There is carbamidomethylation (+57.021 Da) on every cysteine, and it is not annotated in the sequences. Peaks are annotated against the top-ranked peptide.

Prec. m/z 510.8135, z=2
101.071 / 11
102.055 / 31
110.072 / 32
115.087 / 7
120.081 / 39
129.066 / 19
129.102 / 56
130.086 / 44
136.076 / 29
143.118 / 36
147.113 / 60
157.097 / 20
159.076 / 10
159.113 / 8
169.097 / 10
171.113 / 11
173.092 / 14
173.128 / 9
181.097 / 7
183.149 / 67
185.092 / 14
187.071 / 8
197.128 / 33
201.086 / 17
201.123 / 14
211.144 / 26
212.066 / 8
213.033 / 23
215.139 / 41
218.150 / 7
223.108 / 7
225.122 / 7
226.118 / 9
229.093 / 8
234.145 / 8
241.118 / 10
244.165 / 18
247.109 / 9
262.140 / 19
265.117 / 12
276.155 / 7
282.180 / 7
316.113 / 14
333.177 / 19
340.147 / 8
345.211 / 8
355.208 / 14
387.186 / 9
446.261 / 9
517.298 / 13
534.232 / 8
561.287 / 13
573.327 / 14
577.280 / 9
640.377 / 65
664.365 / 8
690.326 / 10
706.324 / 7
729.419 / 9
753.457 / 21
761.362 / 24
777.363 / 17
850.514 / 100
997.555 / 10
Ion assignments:
- 110.072: imm(H)
- 129.102: y1-H2O
- 130.086: y1-NH3
- 143.118: a2
- 147.113: y1
- 171.113: b2
- 201.123: y2-NH3
- 218.150: y2
- 282.180: internal PIA
- 355.208: y3
- 640.377: y6
- 753.457: y7
- 850.514: y8
Best hit: AVPIATLHAK
Posterior probability: 99%
PTMs: none; Chemical formula: C47H81N13O12; Theoretical neutral mass: 1019.6128 Da; Precursor mass error: -0.3 ppm; Matched intensity: 38%; Backbone bonds with an ion: 6 of 9; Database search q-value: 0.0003; Source protein: Nucleoplasmin (npm2b, B2CQD3); Position in protein: 67-76; Precursor neutral mass: 1019.612 Da

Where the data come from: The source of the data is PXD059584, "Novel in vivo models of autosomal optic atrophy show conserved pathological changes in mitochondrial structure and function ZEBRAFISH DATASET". Derived from Danio rerio. Digestion: trypsin. Spectra were acquired on Q Exactive. Note that fragments of known charge are reported as if singly charged.